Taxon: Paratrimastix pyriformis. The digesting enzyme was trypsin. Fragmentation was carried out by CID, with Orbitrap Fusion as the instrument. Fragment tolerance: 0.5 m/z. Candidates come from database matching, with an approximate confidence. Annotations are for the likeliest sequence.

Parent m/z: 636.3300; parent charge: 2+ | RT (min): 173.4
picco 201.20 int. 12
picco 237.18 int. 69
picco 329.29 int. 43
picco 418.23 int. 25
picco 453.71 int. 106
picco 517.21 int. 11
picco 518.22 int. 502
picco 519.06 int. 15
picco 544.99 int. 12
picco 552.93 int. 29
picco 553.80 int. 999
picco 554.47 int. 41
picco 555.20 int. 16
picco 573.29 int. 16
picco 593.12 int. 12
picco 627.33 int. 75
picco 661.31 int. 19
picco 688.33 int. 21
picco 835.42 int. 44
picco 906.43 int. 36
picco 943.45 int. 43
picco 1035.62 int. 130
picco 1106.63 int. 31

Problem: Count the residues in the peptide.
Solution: 9 residues.

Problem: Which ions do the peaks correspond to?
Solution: 1035.62: b7, 627.33: p-H2O^2, 237.18: y2, 835.42: b5, 329.29: b1, 943.45: y8, 906.43: b6, 1106.63: b8, 688.33: b4, 573.29: b3

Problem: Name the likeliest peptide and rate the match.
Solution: (tmt)-VPFDFAEAF
Match probability: 0.99

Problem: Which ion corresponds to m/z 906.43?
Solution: Peak at m/z 906.43, assigned b6: the first 6 residues (VPFDFA), charge 1+.